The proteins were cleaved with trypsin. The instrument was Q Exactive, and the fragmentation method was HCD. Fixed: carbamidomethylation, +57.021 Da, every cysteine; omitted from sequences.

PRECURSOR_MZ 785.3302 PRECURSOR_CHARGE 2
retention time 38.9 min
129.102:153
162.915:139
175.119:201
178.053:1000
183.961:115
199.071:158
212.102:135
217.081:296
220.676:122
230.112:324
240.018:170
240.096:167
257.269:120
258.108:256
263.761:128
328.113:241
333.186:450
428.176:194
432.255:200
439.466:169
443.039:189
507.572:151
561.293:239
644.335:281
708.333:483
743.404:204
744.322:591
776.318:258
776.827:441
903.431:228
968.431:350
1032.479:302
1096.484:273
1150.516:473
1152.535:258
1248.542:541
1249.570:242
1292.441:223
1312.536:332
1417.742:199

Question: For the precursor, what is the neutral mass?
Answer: 1568.646 Da, which is the difference m/z − 1.00728 multiplied by 2.

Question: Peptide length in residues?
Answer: Length: 13 residues.

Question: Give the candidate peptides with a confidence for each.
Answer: QESEECVM(ox)EVSAR - confident, 99%

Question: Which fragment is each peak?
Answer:
mz,ion
175.119,y1
333.186,y3
432.255,y4
561.293,y5
708.333,y6
1096.484,y9
1312.536,y11
258.108,b2
644.335,y6-CH4SO
743.404,y7-CH4SO
903.431,y8-CH4SO
1032.479,y9-CH4SO
1248.542,y11-CH4SO
240.096,b2-H2O
328.113,b3-NH3
230.112,a2
776.318,precursor-H2O^2
776.827,precursor-NH3^2